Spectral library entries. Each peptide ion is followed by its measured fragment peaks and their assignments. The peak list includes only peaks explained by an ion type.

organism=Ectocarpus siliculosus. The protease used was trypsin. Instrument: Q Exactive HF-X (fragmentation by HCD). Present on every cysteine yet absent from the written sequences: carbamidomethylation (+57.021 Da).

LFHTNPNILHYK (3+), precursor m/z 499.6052
    110.072,999 = imm(H)
    120.081,682 = imm(F)
    129.103,618 = y1-H2O
    130.087,261 = y1-NH3
    136.076,687 = imm(Y)
    147.113,370 = y1
    212.103,235 = internal NP
    216.099,121 = internal TN
    233.165,259 = a2
    239.115,162 = internal HT
    251.150,223 = internal LH
    285.137,166 = internal FH
    301.130,206 = internal HY
    310.177,361 = y2
    353.156,165 = internal HTN
    364.235,128 = internal ILH
    398.218,199 = b3
    414.213,136 = internal LHY
    442.752,184 = y7 2+
    447.236,425 = y3
    478.275,168 = internal NILH
    560.321,376 = y4
    595.298,210 = b5-H2O
    613.310,433 = b5
    673.407,242 = y5
    824.406,137 = b7
Chance of being right: 0.99

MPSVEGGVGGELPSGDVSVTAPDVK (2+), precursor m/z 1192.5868
    213.087,69 = internal PD
    246.181,286 = y2
    266.150,88 = internal PSV-H2O
    284.160,89 = internal PSV
    298.121,79 = b3-H2O
    316.131,105 = b3
    387.206,90 = a4
    397.189,125 = b4-H2O
    413.202,185 = internal PSVE
    415.200,93 = b4
    458.261,725 = y4
    529.299,223 = y5
    544.243,218 = b5
    630.347,358 = y6
    658.287,101 = b7
    729.361,163 = a8
    739.341,90 = b8-H2O
    757.355,249 = b8
    814.382,143 = b9
    816.447,181 = y8
    915.516,158 = y9
    1000.440,229 = b11
    1087.560,87 = y11
    1095.508,96 = b12-H2O
    1113.523,358 = b12
    1174.597,76 = y12
    1271.647,999 = y13
    1384.729,221 = y14
    1570.795,156 = y16
    1627.816,479 = y17
    1726.883,75 = y18
    1783.922,72 = y19
    1840.940,194 = y20
    1969.983,90 = y21
Chance of being right: 0.99

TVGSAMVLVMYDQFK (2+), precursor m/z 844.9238
    120.081,326 = imm(F)
    129.102,218 = y1-H2O
    136.076,334 = imm(Y)
    147.113,148 = y1
    173.128,999 = a2
    185.165,117 = internal VL-CO
    198.087,76 = internal GSA-H2O
    201.123,420 = b2
    213.160,81 = internal VL
    216.098,77 = internal GSA
    258.145,120 = b3
    294.180,101 = y2
    398.203,190 = b5-H2O
    405.217,77 = y3-NH3
    422.240,108 = y3
    529.242,200 = b6-H2O
    537.266,189 = y4
    628.309,111 = b7-H2O
    700.327,256 = y5
    831.369,393 = y6
    930.435,401 = y7
    1043.521,504 = y8
    1142.592,280 = y9
    1273.637,227 = y10
    1344.667,89 = y11
    1488.722,278 = y13
Chance of being right: 0.99